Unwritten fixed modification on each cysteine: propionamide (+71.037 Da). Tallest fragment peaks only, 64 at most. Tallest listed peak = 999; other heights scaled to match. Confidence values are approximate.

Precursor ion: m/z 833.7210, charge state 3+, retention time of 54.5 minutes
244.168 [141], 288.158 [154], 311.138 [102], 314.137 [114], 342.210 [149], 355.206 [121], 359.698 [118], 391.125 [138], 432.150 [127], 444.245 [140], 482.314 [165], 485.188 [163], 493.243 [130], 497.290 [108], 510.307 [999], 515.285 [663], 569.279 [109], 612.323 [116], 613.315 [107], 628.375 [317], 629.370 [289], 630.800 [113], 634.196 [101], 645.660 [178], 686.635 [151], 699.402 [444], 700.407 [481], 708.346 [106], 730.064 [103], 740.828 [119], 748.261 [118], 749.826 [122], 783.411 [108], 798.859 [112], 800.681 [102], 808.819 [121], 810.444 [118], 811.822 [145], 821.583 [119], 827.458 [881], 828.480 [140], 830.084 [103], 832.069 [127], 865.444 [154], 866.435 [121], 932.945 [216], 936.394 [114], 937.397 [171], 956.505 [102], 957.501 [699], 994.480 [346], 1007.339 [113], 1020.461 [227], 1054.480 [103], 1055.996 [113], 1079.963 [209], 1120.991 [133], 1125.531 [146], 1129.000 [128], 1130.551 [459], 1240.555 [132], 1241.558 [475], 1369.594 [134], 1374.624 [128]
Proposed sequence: KAAAPAPEEEMDECEQALAAEPK
Estimated probability: 99%
Formula: C104H167N27O40S2
Error: +4.3 ppm
Bond coverage: 14 of 22
Neutral mass: 2498.141 Da
Order taken from the database: K1-A4, P5-A6, P7-E9, A20-E21, P22-K23
Ions assigned:
244.168	y(2)
444.245	y(4)
515.285	y(5)
628.375	y(6)
699.402	y(7)
827.458	y(8)
956.505	y(9)
1130.551	y(10)
1374.624	y(12)
342.210	b(4)
510.307	b(6)
865.444	b(9)
994.480	b(10)
1125.531	b(11)
1240.555	b(12)
1369.594	b(13)
936.394	b(17)++
810.444	y(8)-NH3
359.698	b(8)-H2O++
485.188	internal PEEE

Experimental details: Biological source: Homo sapiens. Experimental condition: material: cerebral cortex; clinical group: Alzheimer disease; extract: sarkosyl-insoluble fraction. The sample was digested using trypsin. Instrument: timsTOF Pro.